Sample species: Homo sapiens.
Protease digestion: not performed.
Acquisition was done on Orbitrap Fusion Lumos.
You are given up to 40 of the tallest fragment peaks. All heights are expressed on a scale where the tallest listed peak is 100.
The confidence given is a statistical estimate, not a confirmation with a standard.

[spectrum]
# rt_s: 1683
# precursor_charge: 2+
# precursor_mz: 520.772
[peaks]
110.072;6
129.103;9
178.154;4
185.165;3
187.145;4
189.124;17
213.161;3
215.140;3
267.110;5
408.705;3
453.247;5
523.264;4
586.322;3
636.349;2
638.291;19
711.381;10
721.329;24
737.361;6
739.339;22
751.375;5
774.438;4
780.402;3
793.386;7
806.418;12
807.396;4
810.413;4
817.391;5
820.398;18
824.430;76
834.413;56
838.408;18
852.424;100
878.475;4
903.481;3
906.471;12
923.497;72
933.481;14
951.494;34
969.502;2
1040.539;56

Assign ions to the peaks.
189.124 [y(2) +VA] | 774.438 [y(7)] | 903.481 [y(8) +E] | 267.110 [b(2) +HE] | 523.264 [b(4) +KQ] | 638.291 [b(5) +D] | 739.339 [b(6) +T] | 852.424 [b(7) +L] | 951.494 [b(8) +V] | 721.329 [b(6)-H2O] | 834.413 [b(7)-H2O] | 933.481 [b(8)-H2O] | 824.430 [a(7)] | 923.497 [a(8)] | 1040.539 [prec] | 185.165 [internal LV-CO] | 187.145 [internal TL-CO] | 213.161 [internal LV] | 215.140 [internal TL] | 110.072 [imm(H)]

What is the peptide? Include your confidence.
#1 HEKQDTLVA | confident, 98%

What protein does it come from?
RUN and FYVE domain-containing protein 1 (RUFY1, Q96T51), residues 443 to 451.

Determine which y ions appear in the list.
y2, y7 and y8.

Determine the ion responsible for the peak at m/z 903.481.
mz=903.481; ion=y(8); description=the last 8 residues (EKQDTLVA), charge 1+